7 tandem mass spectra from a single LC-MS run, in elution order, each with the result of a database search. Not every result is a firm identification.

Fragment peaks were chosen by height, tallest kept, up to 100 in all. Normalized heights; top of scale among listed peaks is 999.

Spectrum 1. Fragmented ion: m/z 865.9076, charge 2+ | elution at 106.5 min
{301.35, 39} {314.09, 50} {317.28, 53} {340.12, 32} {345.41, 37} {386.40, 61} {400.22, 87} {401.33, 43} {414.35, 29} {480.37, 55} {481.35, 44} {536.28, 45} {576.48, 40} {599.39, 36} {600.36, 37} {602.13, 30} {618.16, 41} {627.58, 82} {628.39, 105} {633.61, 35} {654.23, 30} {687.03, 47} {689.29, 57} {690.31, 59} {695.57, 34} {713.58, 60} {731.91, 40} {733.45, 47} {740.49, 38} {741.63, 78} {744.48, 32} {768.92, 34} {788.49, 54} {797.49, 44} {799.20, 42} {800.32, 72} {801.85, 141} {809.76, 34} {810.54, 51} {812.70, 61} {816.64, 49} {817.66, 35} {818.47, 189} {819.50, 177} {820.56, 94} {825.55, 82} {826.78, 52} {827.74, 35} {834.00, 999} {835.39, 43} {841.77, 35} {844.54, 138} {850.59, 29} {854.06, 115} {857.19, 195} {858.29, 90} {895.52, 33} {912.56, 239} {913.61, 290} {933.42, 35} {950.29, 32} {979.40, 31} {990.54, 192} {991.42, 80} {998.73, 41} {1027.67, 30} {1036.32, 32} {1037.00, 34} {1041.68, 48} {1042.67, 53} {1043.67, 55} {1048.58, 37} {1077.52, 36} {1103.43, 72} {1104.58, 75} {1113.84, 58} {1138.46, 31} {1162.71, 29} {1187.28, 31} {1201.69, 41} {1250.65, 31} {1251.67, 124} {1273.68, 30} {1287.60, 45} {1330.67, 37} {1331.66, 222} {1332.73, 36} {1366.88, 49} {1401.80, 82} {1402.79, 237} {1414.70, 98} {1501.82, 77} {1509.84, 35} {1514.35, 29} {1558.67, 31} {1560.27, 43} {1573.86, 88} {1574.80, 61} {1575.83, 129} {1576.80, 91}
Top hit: (tmt)-SYFLGDEC(cam)EPQR picked at isotope +1 (0.99)
Mods: a TMT 6/10/11-plex tag on the N-terminus and carbamidomethylation on C8
Share of listed intensity explained: 17%
Backbone bonds with an ion: 9 of 11
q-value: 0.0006
Taxon: Mus musculus
Order not fixed by the main ion series: P10-R12
Labelled peaks: b1 at 317.28, y3 at 400.22, b2 at 480.37, a3 at 599.39, b3 at 627.58, b4 at 740.49, b5 at 797.49, y6 at 818.47, b6 at 912.56, y7 at 933.42, y8 at 990.54, y8 13C at 991.42, b7 at 1041.68, b8 at 1201.69, y10 at 1250.65, b9 at 1330.67

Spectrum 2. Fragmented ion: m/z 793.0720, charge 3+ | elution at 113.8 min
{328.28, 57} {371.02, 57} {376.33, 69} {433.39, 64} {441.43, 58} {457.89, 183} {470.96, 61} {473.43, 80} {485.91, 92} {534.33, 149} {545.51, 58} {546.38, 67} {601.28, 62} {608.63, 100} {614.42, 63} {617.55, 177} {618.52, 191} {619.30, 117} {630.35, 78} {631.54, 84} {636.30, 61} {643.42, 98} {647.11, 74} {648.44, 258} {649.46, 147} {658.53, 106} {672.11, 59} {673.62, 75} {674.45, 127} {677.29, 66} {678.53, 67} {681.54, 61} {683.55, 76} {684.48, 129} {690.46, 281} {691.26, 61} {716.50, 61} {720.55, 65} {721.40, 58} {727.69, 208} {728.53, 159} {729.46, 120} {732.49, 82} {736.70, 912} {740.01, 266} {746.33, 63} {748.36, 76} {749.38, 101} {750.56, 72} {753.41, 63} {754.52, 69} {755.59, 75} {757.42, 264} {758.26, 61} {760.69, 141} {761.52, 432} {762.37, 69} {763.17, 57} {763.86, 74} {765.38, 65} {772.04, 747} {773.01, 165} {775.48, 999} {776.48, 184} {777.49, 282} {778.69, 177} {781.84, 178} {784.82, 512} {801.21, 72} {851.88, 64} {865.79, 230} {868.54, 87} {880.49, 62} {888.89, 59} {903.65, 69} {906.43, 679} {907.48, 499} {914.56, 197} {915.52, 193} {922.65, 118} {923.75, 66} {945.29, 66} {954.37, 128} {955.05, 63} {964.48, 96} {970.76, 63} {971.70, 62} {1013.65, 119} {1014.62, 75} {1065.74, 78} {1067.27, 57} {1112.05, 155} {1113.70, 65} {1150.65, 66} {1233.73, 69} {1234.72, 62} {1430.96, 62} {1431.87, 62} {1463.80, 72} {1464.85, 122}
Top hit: (tmt)-SESSGNDPFTIVHENTGK(tmt) (0.99)
Mods: a TMT 6/10/11-plex tag on the N-terminus and a TMT 6/10/11-plex tag on K18
Share of listed intensity explained: 33%
Backbone bonds with an ion: 10 of 17
Taxon: Mus musculus
Order not fixed by the main ion series: S1-G5, N6-D7, P8-F9, T10-I11
Labelled peaks: y1 at 376.33, y2 at 433.39, y6++ at 457.89, y3 at 534.33, y9++ at 614.42, b10-H2O++ at 617.55, y4 at 648.44, b5 at 677.29, y11-H2O++ at 727.69, b12++ at 732.49, y11++ at 736.70, y5 at 777.49, y5 13C at 778.69, b14++ at 865.79, b7 at 906.43, b7 13C at 907.48, y6 at 914.56, b15++ at 922.65, y7 at 1013.65, y7 13C at 1014.62, b9 at 1150.65, b12 at 1463.80

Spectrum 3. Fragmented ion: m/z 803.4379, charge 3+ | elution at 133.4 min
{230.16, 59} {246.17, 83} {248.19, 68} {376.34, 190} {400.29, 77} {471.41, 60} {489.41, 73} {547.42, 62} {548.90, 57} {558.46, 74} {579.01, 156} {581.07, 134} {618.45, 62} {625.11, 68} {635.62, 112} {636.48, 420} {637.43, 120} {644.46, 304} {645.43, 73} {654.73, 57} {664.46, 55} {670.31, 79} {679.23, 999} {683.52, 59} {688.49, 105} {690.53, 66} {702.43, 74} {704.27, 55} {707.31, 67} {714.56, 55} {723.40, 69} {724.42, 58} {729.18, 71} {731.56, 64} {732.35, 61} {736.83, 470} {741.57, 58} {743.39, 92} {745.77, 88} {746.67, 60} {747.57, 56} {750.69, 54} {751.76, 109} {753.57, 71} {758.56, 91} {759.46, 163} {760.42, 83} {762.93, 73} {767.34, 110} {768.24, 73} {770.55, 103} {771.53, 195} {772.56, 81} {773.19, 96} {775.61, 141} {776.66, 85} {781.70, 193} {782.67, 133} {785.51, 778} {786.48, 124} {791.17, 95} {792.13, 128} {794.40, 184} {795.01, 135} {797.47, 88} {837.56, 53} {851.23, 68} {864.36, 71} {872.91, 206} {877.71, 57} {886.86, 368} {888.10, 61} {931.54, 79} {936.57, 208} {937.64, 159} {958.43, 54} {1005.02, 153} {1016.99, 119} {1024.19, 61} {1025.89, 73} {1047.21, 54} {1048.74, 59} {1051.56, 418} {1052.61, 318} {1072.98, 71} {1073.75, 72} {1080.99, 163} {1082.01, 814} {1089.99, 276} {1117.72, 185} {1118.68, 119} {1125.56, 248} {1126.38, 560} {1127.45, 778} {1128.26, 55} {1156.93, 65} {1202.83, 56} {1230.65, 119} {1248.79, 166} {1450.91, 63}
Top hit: (tmt)-GIFC(cam)NDDSIK(tmt)YPYK(tmt) picked at isotope +1 (0.90) or (tmt)-GIFC(cam)N(deam)DDSIK(tmt)YPYK(tmt) (0.05)
A deamidated peptide is hard to tell from a heavier isotope of the unmodified one.
Mods: a TMT 6/10/11-plex tag on the N-terminus, carbamidomethylation on C4, a TMT 6/10/11-plex tag on K10 and a TMT 6/10/11-plex tag on K14
Share of listed intensity explained: 31%
Backbone bonds with an ion: 9 of 13
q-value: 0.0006
Taxon: Mus musculus
Order not fixed by the main ion series: G1-F3, K10-Y11, P12-Y13
Labelled peaks, assuming the first: y1 at 376.34, b3 at 547.42, y5++ at 579.01, y3-H2O at 618.45, y6++ at 635.62, y3 at 636.48, y3 13C at 637.43, y7++ at 679.23, b4 at 707.31, y8++ at 736.83, y9++ at 794.40, precursor-H2O+++ at 797.47, y10++ at 851.23, b11++ at 886.86, b6 at 936.57, b6 13C at 937.64, b13++ at 1016.99, b7 at 1051.56, b7 13C at 1052.61, y5 at 1156.93

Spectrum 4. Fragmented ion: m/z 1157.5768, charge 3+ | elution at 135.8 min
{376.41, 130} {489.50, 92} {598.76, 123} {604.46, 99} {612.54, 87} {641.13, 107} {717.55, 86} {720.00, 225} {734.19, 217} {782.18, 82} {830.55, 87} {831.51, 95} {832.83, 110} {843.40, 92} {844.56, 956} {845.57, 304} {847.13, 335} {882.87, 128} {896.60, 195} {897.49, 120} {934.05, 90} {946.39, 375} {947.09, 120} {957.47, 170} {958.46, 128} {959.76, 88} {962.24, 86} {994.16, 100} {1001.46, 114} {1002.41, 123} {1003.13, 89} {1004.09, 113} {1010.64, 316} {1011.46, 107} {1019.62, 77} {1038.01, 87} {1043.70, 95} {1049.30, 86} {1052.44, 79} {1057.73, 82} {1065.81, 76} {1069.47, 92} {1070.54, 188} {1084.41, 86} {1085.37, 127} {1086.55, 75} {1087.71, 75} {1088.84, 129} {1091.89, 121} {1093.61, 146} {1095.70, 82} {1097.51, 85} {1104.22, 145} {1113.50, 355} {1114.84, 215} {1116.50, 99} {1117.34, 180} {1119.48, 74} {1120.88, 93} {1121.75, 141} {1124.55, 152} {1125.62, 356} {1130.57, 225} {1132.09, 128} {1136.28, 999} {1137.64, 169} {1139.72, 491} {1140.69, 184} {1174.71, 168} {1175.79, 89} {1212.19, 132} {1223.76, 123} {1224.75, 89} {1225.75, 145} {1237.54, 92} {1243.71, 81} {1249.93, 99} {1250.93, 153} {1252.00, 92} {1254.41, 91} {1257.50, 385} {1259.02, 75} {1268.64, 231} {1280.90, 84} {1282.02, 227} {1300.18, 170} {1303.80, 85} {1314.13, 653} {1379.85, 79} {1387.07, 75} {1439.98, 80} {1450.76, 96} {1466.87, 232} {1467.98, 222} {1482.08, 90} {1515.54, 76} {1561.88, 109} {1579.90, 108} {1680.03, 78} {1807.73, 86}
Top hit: (tmt)-ETN(deam)K(tmt)YEGWPEVVEM(ox)EGC(cam)IPQK(tmt)QD (0.75) or (tmt)-ETNK(tmt)YEGWPEVVEM(ox)EGC(cam)IPQK(tmt)QD picked at isotope +1 (0.15)
A deamidated peptide is hard to tell from a heavier isotope of the unmodified one.
Taxon: Mus musculus
Labelled peaks, assuming the first: y5 at 844.56, y5 13C at 845.57, b12++ at 946.39, y6 at 957.47, y6 13C at 958.46, b5 or y16++ at 1095.70, b22+++ at 1113.50, y8 at 1174.71, y8 13C at 1175.79, b17++ at 1257.50, y9 at 1303.80, b18++ at 1314.13, y10 at 1450.76, y11 at 1579.90

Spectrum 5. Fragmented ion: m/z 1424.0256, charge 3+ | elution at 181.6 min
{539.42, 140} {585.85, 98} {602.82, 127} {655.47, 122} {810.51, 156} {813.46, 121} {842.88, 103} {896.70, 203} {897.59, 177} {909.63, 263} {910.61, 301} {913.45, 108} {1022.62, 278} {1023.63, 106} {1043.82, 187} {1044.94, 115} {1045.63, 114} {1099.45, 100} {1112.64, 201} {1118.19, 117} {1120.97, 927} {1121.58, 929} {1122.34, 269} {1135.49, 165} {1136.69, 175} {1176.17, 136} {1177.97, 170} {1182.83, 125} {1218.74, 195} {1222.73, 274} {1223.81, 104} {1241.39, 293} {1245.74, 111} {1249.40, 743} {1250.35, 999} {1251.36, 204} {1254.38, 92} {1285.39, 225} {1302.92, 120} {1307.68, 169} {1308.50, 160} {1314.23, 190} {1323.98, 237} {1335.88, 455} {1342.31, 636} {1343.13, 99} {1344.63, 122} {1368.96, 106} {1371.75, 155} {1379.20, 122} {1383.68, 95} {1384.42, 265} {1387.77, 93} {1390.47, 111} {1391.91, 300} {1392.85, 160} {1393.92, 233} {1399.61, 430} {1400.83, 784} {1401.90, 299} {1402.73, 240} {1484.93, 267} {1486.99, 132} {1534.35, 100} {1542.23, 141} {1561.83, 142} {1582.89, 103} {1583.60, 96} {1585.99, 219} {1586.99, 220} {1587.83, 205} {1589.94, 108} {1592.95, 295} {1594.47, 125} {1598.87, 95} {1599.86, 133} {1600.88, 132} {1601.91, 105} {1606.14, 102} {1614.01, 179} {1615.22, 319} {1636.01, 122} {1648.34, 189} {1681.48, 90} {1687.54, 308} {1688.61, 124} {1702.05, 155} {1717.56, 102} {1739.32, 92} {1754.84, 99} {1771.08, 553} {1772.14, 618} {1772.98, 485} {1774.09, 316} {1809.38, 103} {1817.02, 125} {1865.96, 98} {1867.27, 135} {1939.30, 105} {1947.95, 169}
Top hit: (tmt)-HQDEAVILSYVNGDPC(cam)PPETDDGEPC(cam)VFPFIYK(tmt) picked at isotope +3 (0.80) or (tmt)-HQDEAVILSYVN(deam)GDPC(cam)PPETDDGEPC(cam)VFPFIYK(tmt) picked at isotope +2 (0.20)
A deamidated peptide is hard to tell from a heavier isotope of the unmodified one.
Taxon: Mus musculus
Labelled peaks, assuming the first: y2 at 539.42, b5 at 810.51, y5 at 896.70, b6 at 909.63, b7 at 1022.62, b7 13C at 1023.63, y6 at 1043.82, y6 13C at 1044.94, y17++ at 1120.97, b19++ at 1176.17, b9 at 1222.73, b9 13C at 1223.81, y19++ at 1249.40, y8 at 1302.92, y9 at 1399.61, b11 at 1484.93, y11 at 1585.99, y11 13C at 1586.99, b12 at 1598.87, b14 at 1771.08, b14 13C at 1772.14

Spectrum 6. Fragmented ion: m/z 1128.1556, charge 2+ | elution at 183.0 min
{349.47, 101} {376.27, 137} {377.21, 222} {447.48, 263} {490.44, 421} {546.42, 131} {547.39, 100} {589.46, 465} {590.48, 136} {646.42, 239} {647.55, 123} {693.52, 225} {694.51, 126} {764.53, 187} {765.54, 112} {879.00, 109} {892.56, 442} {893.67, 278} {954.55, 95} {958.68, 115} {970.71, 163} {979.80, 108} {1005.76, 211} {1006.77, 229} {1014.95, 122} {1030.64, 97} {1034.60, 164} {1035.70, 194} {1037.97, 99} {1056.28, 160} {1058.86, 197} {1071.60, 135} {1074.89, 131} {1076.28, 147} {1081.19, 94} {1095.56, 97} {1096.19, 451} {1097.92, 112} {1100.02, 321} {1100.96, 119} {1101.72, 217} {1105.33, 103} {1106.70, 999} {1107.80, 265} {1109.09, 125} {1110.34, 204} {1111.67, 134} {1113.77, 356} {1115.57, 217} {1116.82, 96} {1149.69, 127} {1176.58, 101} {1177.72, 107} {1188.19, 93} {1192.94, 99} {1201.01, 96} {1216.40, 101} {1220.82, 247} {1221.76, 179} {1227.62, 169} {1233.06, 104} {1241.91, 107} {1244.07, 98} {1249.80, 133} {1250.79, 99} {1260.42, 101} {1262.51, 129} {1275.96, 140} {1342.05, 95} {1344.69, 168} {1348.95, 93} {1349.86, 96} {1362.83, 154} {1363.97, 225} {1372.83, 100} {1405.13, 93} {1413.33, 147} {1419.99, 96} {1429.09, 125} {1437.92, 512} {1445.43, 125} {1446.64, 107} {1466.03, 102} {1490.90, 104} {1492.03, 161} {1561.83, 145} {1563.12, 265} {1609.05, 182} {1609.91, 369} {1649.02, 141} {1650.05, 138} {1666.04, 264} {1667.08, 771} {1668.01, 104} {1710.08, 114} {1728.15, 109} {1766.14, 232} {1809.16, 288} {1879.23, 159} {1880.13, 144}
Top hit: (tmt)-FLVGPYQNTIGAAFVAK(tmt) picked at isotope +1 (0.98)
Mods: a TMT 6/10/11-plex tag on the N-terminus and a TMT 6/10/11-plex tag on K17
Share of listed intensity explained: 40%
Backbone bonds with an ion: 15 of 16
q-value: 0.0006
Taxon: Mus musculus
Order not fixed by the main ion series: P5-Y6
Labelled peaks: y1 at 376.27, b1 at 377.21, y2 at 447.48, b2 at 490.44, y3 at 546.42, b3 at 589.46, b3 13C at 590.48, b4 at 646.42, b4 13C at 647.55, y4 at 693.52, y4 13C at 694.51, y5 at 764.53, y5 13C at 765.54, y7 at 892.56, y7 13C at 893.67, y8 at 1005.76, b7 at 1034.60, y9 at 1106.70, y9 13C at 1107.80, y10 at 1220.82, y10 13C at 1221.76, b9 at 1249.80, b9 13C at 1250.79, y11 at 1348.95, y11 13C at 1349.86, b10 at 1362.83, b11 at 1419.99, b12 at 1490.90, b13 at 1561.83, y13 at 1609.05, y14 at 1666.04, b16 at 1879.23, b16 13C at 1880.13

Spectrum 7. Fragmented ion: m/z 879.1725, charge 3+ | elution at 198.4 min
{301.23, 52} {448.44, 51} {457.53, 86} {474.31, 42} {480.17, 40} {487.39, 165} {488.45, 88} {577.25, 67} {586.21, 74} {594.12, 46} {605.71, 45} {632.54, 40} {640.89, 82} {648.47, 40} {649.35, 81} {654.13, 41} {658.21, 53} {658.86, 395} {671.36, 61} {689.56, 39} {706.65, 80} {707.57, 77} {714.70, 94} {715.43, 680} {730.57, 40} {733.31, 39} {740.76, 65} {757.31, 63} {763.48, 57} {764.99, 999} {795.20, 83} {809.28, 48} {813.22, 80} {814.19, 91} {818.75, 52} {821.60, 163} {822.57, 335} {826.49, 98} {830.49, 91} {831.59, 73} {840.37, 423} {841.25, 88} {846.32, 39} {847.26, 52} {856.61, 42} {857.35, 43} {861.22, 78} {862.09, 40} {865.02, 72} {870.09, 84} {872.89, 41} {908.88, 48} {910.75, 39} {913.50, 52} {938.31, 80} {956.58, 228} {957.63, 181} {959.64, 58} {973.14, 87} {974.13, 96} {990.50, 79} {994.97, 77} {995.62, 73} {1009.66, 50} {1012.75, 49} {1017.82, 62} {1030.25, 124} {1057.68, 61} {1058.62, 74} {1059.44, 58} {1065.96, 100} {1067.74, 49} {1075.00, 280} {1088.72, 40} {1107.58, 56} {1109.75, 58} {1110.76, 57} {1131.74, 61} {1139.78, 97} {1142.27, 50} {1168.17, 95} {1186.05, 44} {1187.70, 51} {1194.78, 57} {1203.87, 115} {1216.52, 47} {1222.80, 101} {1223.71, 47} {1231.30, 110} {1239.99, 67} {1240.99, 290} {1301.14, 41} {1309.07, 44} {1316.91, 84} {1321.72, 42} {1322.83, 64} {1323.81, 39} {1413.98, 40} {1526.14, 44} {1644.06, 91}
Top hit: (tmt)-AFEAFLSN(deam)IVK(tmt)PVASDIQAR (0.85)
Mods: a TMT 6/10/11-plex tag on the N-terminus, deamidation on N8 and a TMT 6/10/11-plex tag on K11
Share of listed intensity explained: 23%
Backbone bonds with an ion: 13 of 19
Taxon: Mus musculus
Order not fixed by the main ion series: A4-F5, L6-S7, I9-V10, P12-A14, Q18-A19
Labelled peaks: b1 at 301.23, b2 at 448.44, y4 at 487.39, b3 at 577.25, y6-H2O at 671.36, y12++ at 763.48, b5 at 795.20, b11++ at 840.37, b13++ or y9-H2O at 938.31, y9 at 956.58, b14++ at 974.13, b7 at 995.62, b15++ at 1017.82, y17++ at 1030.25, b16++ at 1075.00, b17++ at 1131.74, y19++ at 1168.17, b19++ at 1231.30, b10 at 1322.83, b10 13C at 1323.81

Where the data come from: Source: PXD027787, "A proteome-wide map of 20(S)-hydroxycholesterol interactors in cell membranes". The biological material was derived from Mus musculus. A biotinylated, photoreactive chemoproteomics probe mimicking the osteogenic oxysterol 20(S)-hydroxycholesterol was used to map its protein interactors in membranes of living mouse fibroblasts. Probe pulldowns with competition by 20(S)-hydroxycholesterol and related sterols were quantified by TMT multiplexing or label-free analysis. The sample was digested using trypsin. The fragmentation method was CID. Fragment masses are of low resolution, good to about 0.5 m/z.